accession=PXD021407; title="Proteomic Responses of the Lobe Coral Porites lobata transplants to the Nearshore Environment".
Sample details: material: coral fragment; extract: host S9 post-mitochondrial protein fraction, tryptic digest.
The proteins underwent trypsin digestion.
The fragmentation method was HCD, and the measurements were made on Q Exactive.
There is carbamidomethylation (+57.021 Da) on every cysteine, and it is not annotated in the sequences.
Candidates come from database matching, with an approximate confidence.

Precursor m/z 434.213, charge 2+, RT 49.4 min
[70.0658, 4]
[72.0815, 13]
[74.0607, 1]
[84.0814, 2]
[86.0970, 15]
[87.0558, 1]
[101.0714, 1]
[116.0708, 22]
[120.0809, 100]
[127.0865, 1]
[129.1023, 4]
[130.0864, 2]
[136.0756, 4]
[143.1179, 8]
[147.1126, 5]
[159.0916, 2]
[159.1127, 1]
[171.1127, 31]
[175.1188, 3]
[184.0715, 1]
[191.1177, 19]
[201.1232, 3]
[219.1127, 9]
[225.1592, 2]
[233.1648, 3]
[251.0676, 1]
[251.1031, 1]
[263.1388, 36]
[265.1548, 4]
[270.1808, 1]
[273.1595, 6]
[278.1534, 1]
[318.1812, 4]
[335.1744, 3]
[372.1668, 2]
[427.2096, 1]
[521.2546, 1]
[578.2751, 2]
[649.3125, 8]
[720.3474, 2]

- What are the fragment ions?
  147.1126: y1 +K
278.1534: y2 +M
335.1744: y3 +G
521.2546: y4 +W
578.2751: y5 +G
649.3125: y6 +A
720.3474: y7 +A
219.1127: b2 +FA
129.1023: y1-H2O
130.0864: y1-NH3
191.1177: a2
372.1668: internal AGWG
84.0814: imm K-NH3
120.0809: imm F
159.0916: imm W

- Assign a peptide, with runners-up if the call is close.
  FAAGWGMK
Certainty: 0.99

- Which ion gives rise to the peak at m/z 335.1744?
  The signal at m/z 335.1744 is annotated y3: the last 3 residues (GMK), charge 1+.

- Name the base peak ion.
  The ion observed at m/z 120.0809 is imm F. It represents the immonium ion of phenylalanine.

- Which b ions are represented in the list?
  b2.